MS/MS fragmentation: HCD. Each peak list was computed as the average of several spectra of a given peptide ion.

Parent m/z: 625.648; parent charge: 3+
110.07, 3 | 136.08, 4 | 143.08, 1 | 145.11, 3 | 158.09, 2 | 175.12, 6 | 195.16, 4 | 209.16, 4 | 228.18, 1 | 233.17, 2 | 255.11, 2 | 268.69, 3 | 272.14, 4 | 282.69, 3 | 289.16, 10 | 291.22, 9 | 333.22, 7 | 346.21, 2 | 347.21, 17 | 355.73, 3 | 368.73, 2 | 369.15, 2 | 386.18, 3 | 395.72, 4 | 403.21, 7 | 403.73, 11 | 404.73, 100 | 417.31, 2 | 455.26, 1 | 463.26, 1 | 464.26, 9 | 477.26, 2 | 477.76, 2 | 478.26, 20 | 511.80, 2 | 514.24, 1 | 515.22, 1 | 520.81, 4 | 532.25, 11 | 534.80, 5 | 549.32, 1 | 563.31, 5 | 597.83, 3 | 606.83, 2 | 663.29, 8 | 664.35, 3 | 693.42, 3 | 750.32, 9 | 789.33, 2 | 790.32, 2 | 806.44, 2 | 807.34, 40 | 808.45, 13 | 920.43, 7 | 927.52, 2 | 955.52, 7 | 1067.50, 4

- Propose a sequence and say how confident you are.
  (itraq4)-K(itraq4)FEDFLGSMENNR - 99%

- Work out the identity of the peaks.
  - y1, 175.12
- y2, 289.16
- y3, 403.21
- y4, 532.25
- y5, 663.29
- y6, 750.32
- y7, 807.34
- y8, 920.43
- y9, 1067.50
- b1, 417.31
- b1 2+, 209.16
- b2 2+, 282.69
- b3, 693.42
- b3 2+, 347.21
- b4, 808.45
- b4 2+, 404.73
- b5, 955.52
- b5 2+, 478.26
- b6 2+, 534.80
- b7 2+, 563.31
- b8 2+, 606.83
- y1-NH3, 158.09
- y2-NH3, 272.14
- y3-NH3, 386.18
- y4-H2O, 514.24
- y4-NH3, 515.22
- y7-H2O, 789.33
- y7-NH3, 790.32
- b4-H2O 2+, 395.72
- b8-H2O 2+, 597.83
- a5, 927.52
- intact tag, 145.11

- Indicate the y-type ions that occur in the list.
  y1, y2, y3, y4, y5, y6, y7, y8 and y9.

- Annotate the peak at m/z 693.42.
  It is b3 at m/z 693.42: the first 3 residues (KFE), charge 1+.

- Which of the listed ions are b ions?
  b1, b2, b3, b4, b5, b6, b7 and b8.